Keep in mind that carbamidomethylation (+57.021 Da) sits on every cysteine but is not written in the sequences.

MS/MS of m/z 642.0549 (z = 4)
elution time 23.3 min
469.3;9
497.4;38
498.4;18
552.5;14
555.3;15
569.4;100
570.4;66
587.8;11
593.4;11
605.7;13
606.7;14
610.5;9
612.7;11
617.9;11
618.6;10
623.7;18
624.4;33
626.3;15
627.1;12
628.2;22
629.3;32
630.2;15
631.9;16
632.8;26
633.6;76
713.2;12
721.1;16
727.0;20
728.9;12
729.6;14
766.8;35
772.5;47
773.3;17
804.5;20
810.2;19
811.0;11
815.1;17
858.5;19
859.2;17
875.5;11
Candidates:
* HLSNSSSHSGDTSQQHSSIAELQK 99%
Monoisotopic mass: 2564.1851 Da; Error: +2.1 ppm; Matched intensity: 19%; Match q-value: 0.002; Species: Mus musculus; Stretches of unproven order: H1-L2, S3-S6, S7-S9, G10-D11, S13-H16, S17-K24
Peak annotations: [(469.3, "b9++"), (555.3, "b11++"), (605.7, "b12++"), (626.3, "b6+"), (713.2, "b7+ or b14++"), (728.9, "y13++"), (772.5, "y22+++"), (815.1, "y15++"), (858.5, "y16++ or y8-NH3+"), (875.5, "y8+")]

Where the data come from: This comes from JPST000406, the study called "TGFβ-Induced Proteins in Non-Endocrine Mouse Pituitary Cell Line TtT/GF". Sample: Mus musculus. Sample conditions: strain: TtT/GF; material: cultured cells; silac mix: vehicle (light) and TGFβ (heavy); fraction: fraction 13. The digesting enzyme was trypsin. The mass spectrometer was LTQ Orbitrap. Fragment m/z values are accurate only to about 0.5.